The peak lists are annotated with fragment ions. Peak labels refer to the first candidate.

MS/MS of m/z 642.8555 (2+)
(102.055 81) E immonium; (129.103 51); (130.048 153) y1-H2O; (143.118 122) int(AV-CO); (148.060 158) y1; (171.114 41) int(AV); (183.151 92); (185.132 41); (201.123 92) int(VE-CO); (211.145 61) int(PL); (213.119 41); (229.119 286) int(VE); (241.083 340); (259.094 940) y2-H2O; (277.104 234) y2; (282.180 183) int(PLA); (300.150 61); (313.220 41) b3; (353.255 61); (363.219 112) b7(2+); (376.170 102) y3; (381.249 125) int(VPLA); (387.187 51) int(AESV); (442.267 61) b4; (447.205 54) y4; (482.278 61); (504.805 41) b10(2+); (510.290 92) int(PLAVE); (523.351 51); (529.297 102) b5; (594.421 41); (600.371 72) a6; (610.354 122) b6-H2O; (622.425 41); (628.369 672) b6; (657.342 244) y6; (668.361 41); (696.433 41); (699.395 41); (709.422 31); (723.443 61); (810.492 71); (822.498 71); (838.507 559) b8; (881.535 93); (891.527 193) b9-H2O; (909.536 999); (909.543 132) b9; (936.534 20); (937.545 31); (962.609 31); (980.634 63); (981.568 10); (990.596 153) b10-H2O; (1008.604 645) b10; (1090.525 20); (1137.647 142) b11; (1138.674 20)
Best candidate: KLAESVPLAVEE (confident, 99%)
Mods: none
Calculated monoisotopic mass: 1283.6973 Da
Mass error: -0.6 ppm
Share of listed intensity explained: 71%
Cleavages seen: 9 of 11
Precursor neutral mass: 1283.696 Da

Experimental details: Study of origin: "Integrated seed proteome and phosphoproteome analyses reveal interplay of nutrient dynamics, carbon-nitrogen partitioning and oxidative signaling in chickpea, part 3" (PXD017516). The specimen is from Cicer arietinum. Protein digestion was performed with trypsin. Data acquired on TripleTOF 6600.